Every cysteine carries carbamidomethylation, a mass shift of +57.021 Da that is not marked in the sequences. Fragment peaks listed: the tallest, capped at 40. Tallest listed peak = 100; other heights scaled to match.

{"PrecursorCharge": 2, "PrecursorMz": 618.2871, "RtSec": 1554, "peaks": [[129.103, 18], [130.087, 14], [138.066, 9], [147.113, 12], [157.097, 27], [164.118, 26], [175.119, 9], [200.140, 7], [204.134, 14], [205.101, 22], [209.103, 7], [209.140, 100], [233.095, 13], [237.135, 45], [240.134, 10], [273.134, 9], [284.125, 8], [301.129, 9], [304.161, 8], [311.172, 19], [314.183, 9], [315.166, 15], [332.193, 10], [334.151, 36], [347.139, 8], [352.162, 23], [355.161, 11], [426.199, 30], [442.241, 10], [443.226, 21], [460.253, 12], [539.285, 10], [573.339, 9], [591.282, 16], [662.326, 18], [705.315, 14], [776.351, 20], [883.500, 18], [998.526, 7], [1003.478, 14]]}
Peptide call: TMNLANGTEER (99%)
Formula: C48H82N16O20S
Calculated monoisotopic mass: 1234.5612 Da
Mass error: -1.3 ppm
Fragment assignments: 175.119 y1, 205.101 a2, 233.095 b2, 304.161 y2, 347.139 b3, 705.315 y6, 776.351 y7, 1003.478 y9
Probably co-isolated: HVDPAAAIQQGK/2 at m/z 617.83, with 147.113 y1, 204.134 y2, 237.135 b2, 332.193 y3, 352.162 b3, 460.253 y4, 573.339 y5, 662.326 b7, 883.500 y9, 998.526 y10

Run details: The study's record names Candida albicans and Proteus mirabilis HI4320. Sample conditions: strain: HI4320; medium: KBM cell culture medium; treatment: none (unconditioned medium); time: 5 h. Proteins were subjected to digestion with trypsin. The data come from Q Exactive HF.